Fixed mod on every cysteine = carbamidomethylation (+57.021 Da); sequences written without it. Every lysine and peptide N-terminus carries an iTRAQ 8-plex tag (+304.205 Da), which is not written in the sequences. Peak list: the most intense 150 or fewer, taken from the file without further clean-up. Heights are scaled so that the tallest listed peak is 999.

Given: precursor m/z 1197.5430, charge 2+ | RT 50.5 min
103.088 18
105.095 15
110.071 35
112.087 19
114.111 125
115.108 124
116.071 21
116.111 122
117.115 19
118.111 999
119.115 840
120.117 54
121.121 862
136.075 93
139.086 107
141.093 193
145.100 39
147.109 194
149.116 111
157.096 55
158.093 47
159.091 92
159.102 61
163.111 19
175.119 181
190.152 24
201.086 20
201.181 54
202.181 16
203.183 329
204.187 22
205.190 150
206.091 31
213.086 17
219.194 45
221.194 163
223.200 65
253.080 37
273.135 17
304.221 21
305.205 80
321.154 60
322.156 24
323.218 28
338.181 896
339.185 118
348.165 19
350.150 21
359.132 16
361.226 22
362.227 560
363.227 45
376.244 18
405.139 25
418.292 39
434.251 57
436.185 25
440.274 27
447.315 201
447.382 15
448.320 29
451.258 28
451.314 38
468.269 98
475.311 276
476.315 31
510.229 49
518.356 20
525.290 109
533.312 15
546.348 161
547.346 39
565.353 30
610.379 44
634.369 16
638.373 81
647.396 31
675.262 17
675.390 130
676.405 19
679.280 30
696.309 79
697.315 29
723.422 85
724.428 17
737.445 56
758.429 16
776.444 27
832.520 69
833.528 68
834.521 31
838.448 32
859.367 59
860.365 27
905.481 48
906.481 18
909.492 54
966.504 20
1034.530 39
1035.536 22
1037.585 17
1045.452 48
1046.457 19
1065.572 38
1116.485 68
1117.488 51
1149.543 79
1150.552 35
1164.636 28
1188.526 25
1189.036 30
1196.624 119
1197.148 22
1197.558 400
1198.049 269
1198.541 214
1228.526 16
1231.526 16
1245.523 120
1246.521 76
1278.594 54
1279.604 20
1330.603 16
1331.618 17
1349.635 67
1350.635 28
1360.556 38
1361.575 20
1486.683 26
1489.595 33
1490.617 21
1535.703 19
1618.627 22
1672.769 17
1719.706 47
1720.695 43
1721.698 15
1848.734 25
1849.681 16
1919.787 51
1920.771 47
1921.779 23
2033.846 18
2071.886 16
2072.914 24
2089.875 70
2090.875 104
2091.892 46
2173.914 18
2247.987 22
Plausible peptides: {"GIAETEEDEAWYWGDYR": "99%"}
Mods: only the fixed ones; Monoisotopic mass: 2393.0755 Da; Cleavages seen: 15 of 16; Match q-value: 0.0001; Protein's organism: Penaeus vannamei; Observed mass: 2393.071 Da; Stretches of unproven order: G14-D15
Ions assigned:
m/z 118.111: reporter ion
m/z 338.181: y2
m/z 121.121: reporter ion
m/z 119.115: reporter ion
m/z 362.227: b1
m/z 475.311: b2
m/z 447.315: a2
m/z 175.119: y1
m/z 546.348: b3
m/z 675.390: b4
m/z 114.111: reporter ion
m/z 115.108: reporter ion
m/z 116.111: reporter ion
m/z 1245.523: y9
m/z 339.185: y2 13C
m/z 136.075: immonium Y
m/z 159.091: immonium W
m/z 696.309: y5
m/z 1149.543: b8
m/z 1246.521: y9 13C
m/z 1116.485: y8
m/z 1349.635: b10
m/z 321.154: y2-NH3
m/z 859.367: y6
m/z 1278.594: b9
m/z 120.117: reporter ion
m/z 1117.488: y8 13C
m/z 1919.787: y15
m/z 510.229: y4
m/z 905.481: b6
m/z 1045.452: y7
m/z 1719.706: y13
m/z 158.093: y1-NH3
m/z 363.227: b1 13C
m/z 1720.695: y13 13C
m/z 1034.530: b7
m/z 1360.556: y10
m/z 1150.552: b8 13C
m/z 1489.595: y11
m/z 647.396: a4
m/z 476.315: b2 13C
m/z 1189.036: parent-H2O(2+) 13C
m/z 679.280: y5-NH3
m/z 448.320: a2 13C
m/z 697.315: y5 13C
m/z 1350.635: b10 13C
m/z 776.444: b5
m/z 860.365: y6 13C
m/z 1188.526: parent-H2O(2+)
m/z 436.185: y3-NH3
m/z 1848.734: y14
m/z 322.156: internal WY-CO
m/z 1618.627: y12
m/z 1035.536: b7 13C
m/z 350.150: internal WY
m/z 1279.604: b9 13C
m/z 201.086: internal AE
m/z 518.356: a3
m/z 112.087: immonium R-NH3
m/z 117.115: reporter ion
m/z 1535.703: b11
m/z 1046.457: y7 13C
m/z 906.481: b6 13C
m/z 1331.618: b10-H2O
m/z 758.429: b5-H2O
m/z 359.132: internal WGD
m/z 1721.698: y13 13C2

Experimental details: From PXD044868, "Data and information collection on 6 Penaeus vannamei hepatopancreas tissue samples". The sample under study is from Penaeus vannamei. Experimental condition: material: hepatopancreas; treatment: white spot syndrome virus infection; time: 12 h post infection. The proteins had been digested by trypsin. Source instrument: Q Exactive HF.